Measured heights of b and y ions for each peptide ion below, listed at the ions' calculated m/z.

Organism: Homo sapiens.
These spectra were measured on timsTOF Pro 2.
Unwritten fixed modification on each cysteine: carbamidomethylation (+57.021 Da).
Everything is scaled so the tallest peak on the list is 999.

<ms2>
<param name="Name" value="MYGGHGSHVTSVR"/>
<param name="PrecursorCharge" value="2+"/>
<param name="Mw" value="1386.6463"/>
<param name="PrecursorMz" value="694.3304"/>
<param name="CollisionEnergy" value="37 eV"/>
<moz>462.267 546.213 603.234 698.394 785.426 842.448 979.507</moz>
<int>899 599 999 753 838 645 430</int>
<label>"y(4)" "b(5)" "b(6)" "y(6)" "y(7)" "y(8)" "y(9)"</label>
</ms2>

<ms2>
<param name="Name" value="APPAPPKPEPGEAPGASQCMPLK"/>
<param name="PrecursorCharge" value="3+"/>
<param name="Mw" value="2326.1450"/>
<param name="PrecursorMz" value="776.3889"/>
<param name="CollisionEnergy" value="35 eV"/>
<moz>266.150 357.250 531.293 544.765 732.878 756.440 776.379 776.394 863.411 934.448 995.990 1031.508 1080.035 1239.637</moz>
<int>885 999 335 569 911 696 841 873 525 822 898 670 594 734</int>
<label>"b(3)" "y(3)" "b(6)" "y(10)^2" "b(16)^2" "b(8)" "y(6)" "b(17)^2" "y(7)" "y(8)" "y(19)^2" "y(20)^2" "y(21)^2" "b(13)"</label>
</ms2>

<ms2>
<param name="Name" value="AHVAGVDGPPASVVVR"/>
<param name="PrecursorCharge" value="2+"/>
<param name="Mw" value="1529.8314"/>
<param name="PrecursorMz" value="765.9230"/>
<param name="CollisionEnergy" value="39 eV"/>
<moz>308.172 373.256 379.209 436.230 535.299 630.393 650.326 707.347 727.446 804.400 824.499 881.520 972.490 996.547 1095.616 1152.637 1223.674 1322.743</moz>
<int>531 552 958 453 916 390 245 276 630 536 999 687 442 349 588 307 494 421</int>
<label>"b(3)" "y(3)" "b(4)" "b(5)" "b(6)" "y(6)" "b(7)" "b(8)" "y(7)" "b(9)" "y(8)" "y(9)" "b(11)" "y(10)" "y(11)" "y(12)" "y(13)" "y(14)"</label>
</ms2>

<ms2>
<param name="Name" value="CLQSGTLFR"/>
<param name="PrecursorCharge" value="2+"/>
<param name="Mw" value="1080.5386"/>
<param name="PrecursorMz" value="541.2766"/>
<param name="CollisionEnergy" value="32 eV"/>
<moz>274.122 322.187 402.181 593.341 647.282 680.373 808.431 921.515</moz>
<int>147 297 270 999 330 983 970 238</int>
<label>"b(2)" "y(2)" "b(3)" "y(5)" "b(6)" "y(6)" "y(7)" "y(8)"</label>
</ms2>

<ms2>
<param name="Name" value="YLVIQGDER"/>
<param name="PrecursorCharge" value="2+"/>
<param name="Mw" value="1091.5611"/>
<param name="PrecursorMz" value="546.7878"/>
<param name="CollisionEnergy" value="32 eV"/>
<moz>277.155 304.162 376.223 476.210 604.269 717.353 816.421 929.505</moz>
<int>379 242 276 735 431 456 999 301</int>
<label>"b(2)" "y(2)" "b(3)" "y(4)" "y(5)" "y(6)" "y(7)" "y(8)"</label>
</ms2>

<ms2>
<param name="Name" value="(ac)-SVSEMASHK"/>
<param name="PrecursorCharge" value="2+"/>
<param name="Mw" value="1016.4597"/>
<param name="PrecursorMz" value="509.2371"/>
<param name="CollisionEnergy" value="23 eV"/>
<moz>229.118 316.150 445.193 573.281 702.324 789.356 871.361</moz>
<int>388 444 301 542 252 999 236</int>
<label>"b(2)" "b(3)" "b(4)" "y(5)" "y(6)" "y(7)" "b(8)"</label>
</ms2>